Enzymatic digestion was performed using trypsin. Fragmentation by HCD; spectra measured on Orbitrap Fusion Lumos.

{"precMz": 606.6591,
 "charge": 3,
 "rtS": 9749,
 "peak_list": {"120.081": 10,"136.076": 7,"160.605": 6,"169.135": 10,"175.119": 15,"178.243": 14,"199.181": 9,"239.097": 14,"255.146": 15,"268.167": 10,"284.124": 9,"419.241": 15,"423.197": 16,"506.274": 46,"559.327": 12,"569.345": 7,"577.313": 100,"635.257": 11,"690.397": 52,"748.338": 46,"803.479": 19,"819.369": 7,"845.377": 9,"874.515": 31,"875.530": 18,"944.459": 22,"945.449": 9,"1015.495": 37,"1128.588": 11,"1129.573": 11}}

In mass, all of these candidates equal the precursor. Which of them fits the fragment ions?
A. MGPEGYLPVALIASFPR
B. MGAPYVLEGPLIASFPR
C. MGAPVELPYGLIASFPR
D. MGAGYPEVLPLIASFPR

Option A. The matched b and y ions number 13 for A, 8 for B, 8 for C and 8 for D.

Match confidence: 99%
Peak identities: 120.081 is Imm-F; 136.076 is Imm-Y; 175.119 is y1; 255.146 is y2-NH3; 268.167 is internal PVA; 284.124 is internal GPE; 419.241 is y3; 506.274 is y4; 577.313 is y5; 635.257 is b6; 690.397 is y6; 748.338 is b7; 803.479 is y7; 845.377 is b8; 874.515 is y8; 944.459 is b9; 1015.495 is b10; 1128.588 is b11